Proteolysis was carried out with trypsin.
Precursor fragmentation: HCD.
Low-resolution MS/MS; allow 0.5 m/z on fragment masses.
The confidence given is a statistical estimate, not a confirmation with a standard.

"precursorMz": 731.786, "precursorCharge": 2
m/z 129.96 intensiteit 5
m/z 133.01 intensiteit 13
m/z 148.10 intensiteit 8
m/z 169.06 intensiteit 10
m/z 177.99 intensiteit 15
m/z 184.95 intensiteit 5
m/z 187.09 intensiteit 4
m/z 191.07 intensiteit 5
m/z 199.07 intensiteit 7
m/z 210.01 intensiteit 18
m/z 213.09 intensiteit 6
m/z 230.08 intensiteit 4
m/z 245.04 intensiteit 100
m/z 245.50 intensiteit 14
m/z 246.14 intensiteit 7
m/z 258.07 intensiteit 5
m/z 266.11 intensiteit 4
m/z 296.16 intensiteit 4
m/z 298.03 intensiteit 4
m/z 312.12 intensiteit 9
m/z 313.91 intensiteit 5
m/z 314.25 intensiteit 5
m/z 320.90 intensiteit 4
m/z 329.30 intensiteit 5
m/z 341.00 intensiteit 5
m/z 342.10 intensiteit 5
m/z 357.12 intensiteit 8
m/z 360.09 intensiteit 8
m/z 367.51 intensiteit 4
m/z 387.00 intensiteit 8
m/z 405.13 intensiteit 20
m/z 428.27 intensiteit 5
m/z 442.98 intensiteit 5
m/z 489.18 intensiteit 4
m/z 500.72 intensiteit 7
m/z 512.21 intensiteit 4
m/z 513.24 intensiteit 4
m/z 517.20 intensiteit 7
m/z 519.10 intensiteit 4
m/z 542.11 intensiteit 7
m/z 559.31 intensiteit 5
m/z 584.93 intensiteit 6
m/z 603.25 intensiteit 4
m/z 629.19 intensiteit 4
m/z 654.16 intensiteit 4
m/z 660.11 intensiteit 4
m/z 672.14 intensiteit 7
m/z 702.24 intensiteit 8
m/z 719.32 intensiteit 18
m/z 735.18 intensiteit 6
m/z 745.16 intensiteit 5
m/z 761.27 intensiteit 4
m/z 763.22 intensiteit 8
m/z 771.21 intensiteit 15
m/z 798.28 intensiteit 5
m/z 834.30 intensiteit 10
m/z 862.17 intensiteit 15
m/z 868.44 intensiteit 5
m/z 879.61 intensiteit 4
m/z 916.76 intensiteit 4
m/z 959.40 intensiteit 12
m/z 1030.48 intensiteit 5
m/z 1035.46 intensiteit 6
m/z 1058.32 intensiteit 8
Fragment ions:
148.10 → y(1)+ +E
245.04 → y(2)+ +P
405.13 → y(3)+ +C[+57.0215]
761.27 → y(6)+ +C[+57.0215]PV
298.03 → b(3)+ +VPT
542.11 → b(5)+ +DE
702.24 → b(6)+ +C[+57.0215]
862.17 → b(7)+ +C[+57.0215]
959.40 → b(8)+ +P
1058.32 → b(9)+ +V
129.96 → y(1)-H2O+
387.00 → y(3)-H2O+
169.06 → a(2)+
834.30 → a(7)+
Best match: VPTDEC[+57.0215]C[+57.0215]PVC[+57.0215]PE
Est. probability: 99%
Runners-up: n/a
Modifications: carbamidomethylation on C6, carbamidomethylation on C7 and carbamidomethylation on C10 | Explained intensity: 40% | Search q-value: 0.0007 | Observed mass: 1461.557 Da | Cleavage: one end was not made by the enzyme | Residues whose order the peaks leave open: V1-T3, D4-E5